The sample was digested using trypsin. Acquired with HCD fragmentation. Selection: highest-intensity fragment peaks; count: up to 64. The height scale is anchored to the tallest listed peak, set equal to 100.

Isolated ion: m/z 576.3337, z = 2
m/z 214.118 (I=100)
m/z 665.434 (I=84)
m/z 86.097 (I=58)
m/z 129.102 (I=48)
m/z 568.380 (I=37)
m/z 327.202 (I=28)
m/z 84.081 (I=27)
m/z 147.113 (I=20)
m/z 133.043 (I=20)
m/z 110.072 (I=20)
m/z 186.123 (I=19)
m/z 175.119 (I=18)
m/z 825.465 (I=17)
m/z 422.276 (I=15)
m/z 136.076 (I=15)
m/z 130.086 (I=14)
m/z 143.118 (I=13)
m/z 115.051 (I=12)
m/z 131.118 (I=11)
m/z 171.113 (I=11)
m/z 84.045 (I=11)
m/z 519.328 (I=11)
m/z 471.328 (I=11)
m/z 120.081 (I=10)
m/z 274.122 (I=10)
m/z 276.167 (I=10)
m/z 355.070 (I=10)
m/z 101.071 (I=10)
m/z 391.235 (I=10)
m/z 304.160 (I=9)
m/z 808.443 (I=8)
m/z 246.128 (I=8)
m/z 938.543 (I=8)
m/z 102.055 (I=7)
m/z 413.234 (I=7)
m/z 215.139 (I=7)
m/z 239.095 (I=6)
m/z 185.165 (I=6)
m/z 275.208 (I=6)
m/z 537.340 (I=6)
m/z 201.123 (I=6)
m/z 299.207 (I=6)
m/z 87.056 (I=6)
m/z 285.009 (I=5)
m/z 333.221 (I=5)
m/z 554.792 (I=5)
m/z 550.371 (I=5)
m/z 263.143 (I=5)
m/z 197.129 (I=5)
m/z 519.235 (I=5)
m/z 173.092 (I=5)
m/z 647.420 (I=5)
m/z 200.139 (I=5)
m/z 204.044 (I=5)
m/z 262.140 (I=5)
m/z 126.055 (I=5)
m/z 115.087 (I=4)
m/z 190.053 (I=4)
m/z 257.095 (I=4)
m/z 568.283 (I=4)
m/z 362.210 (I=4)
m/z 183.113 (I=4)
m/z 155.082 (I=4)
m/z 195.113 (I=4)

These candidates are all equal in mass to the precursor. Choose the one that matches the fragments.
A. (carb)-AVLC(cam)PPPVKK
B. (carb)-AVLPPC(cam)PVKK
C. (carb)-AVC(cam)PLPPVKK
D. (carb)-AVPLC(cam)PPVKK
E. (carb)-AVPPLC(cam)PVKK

(A)

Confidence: 0.99
Ions assigned: {"K-NH3 immonium": 84.081, "L/I immonium": 86.097, "a1": 87.056, "b1": 115.051, "y1-H2O": 129.102, "y1-NH3": 130.086, "C(cam) immonium": 133.043, "y1": 147.113, "a2": 186.123, "int PP": 195.113, "int PV": 197.129, "b2": 214.118, "int LC(cam)-CO": 246.128, "int LC(cam)": 274.122, "y2": 275.208, "a3": 299.207, "b3": 327.202, "y6²⁺": 333.221, "int PPPV": 391.235, "y7²⁺": 413.234, "int PPVK": 422.276, "y4": 471.328, "int PPPVK": 519.328, "y5": 568.380, "y6": 665.434, "y7-NH3": 808.443, "y7": 825.465, "y8": 938.543}